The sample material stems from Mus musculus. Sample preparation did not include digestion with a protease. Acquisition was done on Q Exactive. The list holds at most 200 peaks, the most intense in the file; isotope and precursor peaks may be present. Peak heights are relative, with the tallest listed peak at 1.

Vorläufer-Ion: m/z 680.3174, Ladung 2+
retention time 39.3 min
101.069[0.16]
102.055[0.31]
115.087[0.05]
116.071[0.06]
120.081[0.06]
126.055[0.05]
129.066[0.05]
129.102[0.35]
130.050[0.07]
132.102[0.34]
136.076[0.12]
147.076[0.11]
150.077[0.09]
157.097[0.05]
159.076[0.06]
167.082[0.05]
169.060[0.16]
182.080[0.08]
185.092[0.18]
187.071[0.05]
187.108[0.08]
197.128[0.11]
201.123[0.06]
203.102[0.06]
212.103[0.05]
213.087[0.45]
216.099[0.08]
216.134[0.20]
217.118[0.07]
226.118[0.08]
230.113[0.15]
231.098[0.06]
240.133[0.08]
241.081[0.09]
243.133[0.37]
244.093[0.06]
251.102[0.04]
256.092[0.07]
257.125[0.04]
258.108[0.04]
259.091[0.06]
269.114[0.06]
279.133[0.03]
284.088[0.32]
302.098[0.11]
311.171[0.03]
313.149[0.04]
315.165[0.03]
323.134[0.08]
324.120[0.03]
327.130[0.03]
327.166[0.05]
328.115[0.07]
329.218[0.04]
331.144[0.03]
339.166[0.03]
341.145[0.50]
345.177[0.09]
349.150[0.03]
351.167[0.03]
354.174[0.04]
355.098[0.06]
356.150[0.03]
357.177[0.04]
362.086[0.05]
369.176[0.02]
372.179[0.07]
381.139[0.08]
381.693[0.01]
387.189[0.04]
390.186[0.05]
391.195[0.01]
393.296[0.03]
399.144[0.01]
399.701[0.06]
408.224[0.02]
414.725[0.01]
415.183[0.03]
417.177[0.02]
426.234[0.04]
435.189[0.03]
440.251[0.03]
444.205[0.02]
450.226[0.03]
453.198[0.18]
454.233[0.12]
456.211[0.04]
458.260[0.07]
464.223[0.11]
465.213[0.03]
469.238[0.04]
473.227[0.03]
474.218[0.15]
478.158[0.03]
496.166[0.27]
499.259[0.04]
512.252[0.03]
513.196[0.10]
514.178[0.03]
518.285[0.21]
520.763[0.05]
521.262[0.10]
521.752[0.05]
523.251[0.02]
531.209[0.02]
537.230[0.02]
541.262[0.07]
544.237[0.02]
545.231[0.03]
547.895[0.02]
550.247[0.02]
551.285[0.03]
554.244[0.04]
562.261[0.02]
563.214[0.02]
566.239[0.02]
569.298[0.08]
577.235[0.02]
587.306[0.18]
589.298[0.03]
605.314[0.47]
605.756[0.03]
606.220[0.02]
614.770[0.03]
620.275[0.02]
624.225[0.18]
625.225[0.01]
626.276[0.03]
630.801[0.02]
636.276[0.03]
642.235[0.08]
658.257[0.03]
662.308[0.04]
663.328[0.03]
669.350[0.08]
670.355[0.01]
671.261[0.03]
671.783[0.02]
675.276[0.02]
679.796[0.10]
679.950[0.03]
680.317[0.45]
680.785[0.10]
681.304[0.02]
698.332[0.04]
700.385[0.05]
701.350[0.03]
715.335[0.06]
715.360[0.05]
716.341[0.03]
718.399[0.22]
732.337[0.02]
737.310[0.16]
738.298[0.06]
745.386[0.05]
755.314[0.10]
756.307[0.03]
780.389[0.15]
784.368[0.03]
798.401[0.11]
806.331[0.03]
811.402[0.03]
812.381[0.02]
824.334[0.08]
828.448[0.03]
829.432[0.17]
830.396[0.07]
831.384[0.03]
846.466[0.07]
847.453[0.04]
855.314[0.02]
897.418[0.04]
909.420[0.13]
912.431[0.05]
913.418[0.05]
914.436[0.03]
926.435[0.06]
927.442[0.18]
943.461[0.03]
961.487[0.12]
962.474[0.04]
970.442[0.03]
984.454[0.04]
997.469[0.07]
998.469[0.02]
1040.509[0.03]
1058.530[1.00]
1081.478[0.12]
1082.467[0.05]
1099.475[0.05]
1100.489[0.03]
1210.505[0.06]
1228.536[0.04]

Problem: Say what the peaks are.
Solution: y(1) +L at 132.102 | y(3) +EE at 390.186 | y(4) +K at 518.285 | y(5) +S at 605.314 | y(6) +L at 718.399 | y(7) +Q at 846.466 | y(8) +D at 961.487 | y(9) +P at 1058.530 | b(2) +EG at 187.071 | b(3) +D at 302.098 | b(4) +P at 399.144 | b(5) +D at 514.178 | b(6) +Q at 642.235 | b(7) +L at 755.314 | b(9) +SK at 970.442 | b(10) +E at 1099.475 | b(10)++ at 550.247 | b(11) +E at 1228.536 | b(11)++ at 614.770 | y(2)-H2O at 243.133 | y(3)-H2O at 372.179 | y(5)-H2O at 587.306 | y(6)-H2O at 700.385 | y(7)-H2O at 828.448 | y(7)-NH3 at 829.432 | y(7)-H2O++ at 414.725 | y(8)-H2O at 943.461 | y(9)-H2O++ at 520.763 | y(9)-NH3++ at 521.262 | b(2)-H2O at 169.060 | b(3)-H2O at 284.088 | b(4)-H2O at 381.139 | b(5)-H2O at 496.166 | b(6)-H2O at 624.225 | b(7)-H2O at 737.310 | b(7)-NH3 at 738.298 | b(8)-H2O at 824.334 | b(10)-H2O at 1081.478 | b(10)-NH3 at 1082.467 | b(11)-H2O at 1210.505 | b(11)-H2O++ at 605.756 | a(1) at 102.055 | a(2) at 159.076 | p++ at 680.317 | int DP-CO at 185.092 | int LS at 201.123 | int DP at 213.087 | int DQ-CO at 216.099 | int SK at 216.134 | int EE-CO at 231.098 | int EE-H2O at 241.081 | int DQ at 244.093 | int EE at 259.091 | int SKE-H2O at 327.166 | int DPD at 328.115 | int LSK at 329.218 | int PDQ at 341.145 | int SKE at 345.177 | int DQL at 357.177 | int KEE-H2O at 369.176 | int KEE at 387.189 | int DQLS at 444.205 | int PDQL at 454.233 | int LSKE at 458.260 | int SKEE at 474.218 | int PDQLS at 541.262 | imm(Q) at 101.069 | b(6)-H2O 13C at 625.225

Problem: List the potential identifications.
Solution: EGDPDQLSKEEL - 99%

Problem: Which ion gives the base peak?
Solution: Ion y(9) is the peak at m/z 1058.530: the last 9 residues (PDQLSKEEL), charge 1+.

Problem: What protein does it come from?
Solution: Protein S100-G (S100g, P97816), residues 21 to 32.